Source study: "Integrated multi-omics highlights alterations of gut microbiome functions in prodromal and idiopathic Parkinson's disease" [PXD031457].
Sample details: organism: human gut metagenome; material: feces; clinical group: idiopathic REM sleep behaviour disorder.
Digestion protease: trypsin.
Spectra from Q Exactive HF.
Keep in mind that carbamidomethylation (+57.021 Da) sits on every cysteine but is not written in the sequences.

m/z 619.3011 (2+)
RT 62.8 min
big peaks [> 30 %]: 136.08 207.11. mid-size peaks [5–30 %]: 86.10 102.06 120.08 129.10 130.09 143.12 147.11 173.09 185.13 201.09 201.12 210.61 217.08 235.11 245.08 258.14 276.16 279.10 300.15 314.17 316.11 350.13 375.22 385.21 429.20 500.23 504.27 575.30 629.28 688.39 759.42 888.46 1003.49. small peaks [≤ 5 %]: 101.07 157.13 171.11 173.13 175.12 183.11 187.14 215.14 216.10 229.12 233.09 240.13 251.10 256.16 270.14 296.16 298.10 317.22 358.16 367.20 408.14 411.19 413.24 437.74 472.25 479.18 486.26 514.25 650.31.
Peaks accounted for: 147.11 (y1), 276.16 (y2), 375.22 (y3), 504.27 (y4), 575.30 (y5), 688.39 (y6), 759.42 (y7), 888.46 (y8), 1003.49 (y9), 235.11 (b2), 350.13 (b3), 479.18 (b4), 129.10 (y1-H2O), 130.09 (y1-NH3), 258.14 (y2-H2O), 486.26 (y4-H2O), 207.11 (a2), 157.13 (AL-CO internal), 173.09 (EA-CO internal), 185.13 (AL internal), 201.09 (EA internal), 201.12 (EV-CO internal), 217.08 (DE-CO internal), 229.12 (EV internal), 245.08 (DE internal), 251.10 (YD-CO internal), 256.16 (ALA internal), 279.10 (YD internal), 296.16 (EAL-H2O internal), 298.10 (DEA-H2O internal), 300.15 (AEV internal), 314.17 (EAL internal), 316.11 (DEA internal), 358.16 (EVE internal), 385.21 (EALA internal), 408.14 (YDE internal), 413.24 (LAEV internal), 429.20 (DEAL internal), 86.10 (Imm-L/I), 102.06 (Imm-E), 136.08 (Imm-Y)
Candidates:
1. AYDEALAEVEK (0.99)
Modified residues: none; Molecular formula: C54H84N12O21; Calculated mass: 1236.5874 Da; Error: +0.2 ppm; Intensity explained: 88%; Bond coverage: 9 of 10